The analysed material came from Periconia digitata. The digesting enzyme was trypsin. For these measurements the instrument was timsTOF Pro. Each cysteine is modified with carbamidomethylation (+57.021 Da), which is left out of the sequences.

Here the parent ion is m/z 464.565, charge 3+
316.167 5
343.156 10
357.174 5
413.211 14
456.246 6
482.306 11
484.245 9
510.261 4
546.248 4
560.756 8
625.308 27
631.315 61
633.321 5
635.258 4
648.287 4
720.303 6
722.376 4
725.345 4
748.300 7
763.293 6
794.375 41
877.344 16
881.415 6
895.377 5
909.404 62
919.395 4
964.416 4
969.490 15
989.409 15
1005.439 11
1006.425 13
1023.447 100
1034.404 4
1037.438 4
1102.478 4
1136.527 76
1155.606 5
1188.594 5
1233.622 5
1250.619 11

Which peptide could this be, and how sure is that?
* AALLNDYFAHEK, very strong

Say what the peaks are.
internal-LND 343.156
y3 413.211
y4 484.245
y10 2+ 625.308
y5 631.315
y6 794.375
y7 909.404
y8-H2O 1005.439
y8-NH3 1006.425
y8 1023.447
y9 1136.527

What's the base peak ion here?
m/z 1023.447 is due to y8, that is, the last 8 residues (NDYFAHEK), charge 1+.